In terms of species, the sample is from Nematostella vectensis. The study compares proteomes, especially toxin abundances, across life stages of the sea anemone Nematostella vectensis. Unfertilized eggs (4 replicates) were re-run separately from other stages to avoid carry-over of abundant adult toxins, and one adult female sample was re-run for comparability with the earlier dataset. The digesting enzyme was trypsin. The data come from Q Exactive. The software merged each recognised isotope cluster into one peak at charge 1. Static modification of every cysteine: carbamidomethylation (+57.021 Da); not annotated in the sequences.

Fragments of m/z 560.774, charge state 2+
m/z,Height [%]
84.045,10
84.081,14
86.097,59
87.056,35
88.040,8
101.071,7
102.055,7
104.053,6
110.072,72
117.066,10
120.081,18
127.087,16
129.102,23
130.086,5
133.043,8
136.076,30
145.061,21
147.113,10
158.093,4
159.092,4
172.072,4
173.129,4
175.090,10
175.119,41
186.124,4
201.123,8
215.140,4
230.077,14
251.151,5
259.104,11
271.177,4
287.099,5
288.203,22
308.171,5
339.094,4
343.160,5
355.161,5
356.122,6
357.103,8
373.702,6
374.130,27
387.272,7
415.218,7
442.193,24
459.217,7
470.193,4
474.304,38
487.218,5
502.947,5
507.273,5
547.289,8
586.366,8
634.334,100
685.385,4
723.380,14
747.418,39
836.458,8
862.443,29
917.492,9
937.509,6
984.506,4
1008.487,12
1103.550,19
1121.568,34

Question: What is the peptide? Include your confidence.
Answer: SGNDLCSVIR [very strong]

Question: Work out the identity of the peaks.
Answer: 86.097 = imm. L/I; 87.056 = imm. N; 88.040 = imm. D; 117.066 = a(2); 133.043 = imm. C(cam); 145.061 = b(2); 158.093 = y(1)-NH3; 172.072 = int GN; 175.119 = y(1); 230.077 = int ND; 259.104 = b(3); 271.177 = y(2)-NH3; 287.099 = int GND; 288.203 = y(2); 343.160 = int NDL; 356.122 = b(4)-H2O; 357.103 = b(4)-NH3; 374.130 = b(4); 387.272 = y(3); 459.217 = a(5); 474.304 = y(4); 487.218 = b(5); 634.334 = y(5); 747.418 = y(6); 862.443 = y(7)